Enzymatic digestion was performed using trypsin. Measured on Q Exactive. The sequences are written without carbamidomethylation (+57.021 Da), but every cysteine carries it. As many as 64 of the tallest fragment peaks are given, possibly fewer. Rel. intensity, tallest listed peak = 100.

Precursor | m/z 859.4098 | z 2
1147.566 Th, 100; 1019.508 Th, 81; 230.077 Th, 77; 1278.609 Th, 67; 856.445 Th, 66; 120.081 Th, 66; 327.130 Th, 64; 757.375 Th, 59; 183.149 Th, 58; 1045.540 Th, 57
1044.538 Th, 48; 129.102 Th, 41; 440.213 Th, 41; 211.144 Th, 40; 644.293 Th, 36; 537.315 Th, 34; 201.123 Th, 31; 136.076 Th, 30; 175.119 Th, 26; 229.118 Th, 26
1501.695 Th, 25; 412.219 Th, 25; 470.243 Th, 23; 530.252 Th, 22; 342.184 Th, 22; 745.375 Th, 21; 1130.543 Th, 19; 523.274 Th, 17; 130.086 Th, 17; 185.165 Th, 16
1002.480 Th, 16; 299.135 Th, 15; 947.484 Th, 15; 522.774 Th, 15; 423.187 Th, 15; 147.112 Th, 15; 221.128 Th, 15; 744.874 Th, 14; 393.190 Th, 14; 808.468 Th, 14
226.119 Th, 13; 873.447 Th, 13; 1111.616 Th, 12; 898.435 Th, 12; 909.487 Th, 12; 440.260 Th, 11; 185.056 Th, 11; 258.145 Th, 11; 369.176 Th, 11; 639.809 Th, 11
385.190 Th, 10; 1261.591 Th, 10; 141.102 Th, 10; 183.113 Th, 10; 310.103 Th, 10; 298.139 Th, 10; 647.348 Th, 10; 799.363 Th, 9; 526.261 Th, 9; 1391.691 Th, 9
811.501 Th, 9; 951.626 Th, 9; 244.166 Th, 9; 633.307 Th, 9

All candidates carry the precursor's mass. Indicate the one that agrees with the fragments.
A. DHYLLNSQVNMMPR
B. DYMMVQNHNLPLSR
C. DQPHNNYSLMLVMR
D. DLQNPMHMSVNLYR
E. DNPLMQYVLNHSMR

Select E (DNPLMQYVLNHSMR). Per candidate, the matched b and y ions number 1 for A, 1 for B, 1 for C, 3 for D and 15 for E.

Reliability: near certain
Fragment assignments: Y immonium 136.076, y1 175.119, internal-PL-CO 183.149, internal-PL 211.144, b2 230.077, a3 299.135, b3-NH3 310.103, b3 327.130, internal-PLM 342.184, y3 393.190, a4 412.219, b4-NH3 423.187, b4 440.213, internal-PLMQ 470.243, y4 530.252, internal-PLMQY 633.307, y10^2 639.809, y5 644.293, y12^2 744.874, y12^2 13C 745.375, y6 757.375, y7 856.445, y8-NH3 1002.480, y8 1019.508, y9-NH3 1130.543, y9 1147.566, y10-NH3 1261.591, y10 1278.609, y11 1391.691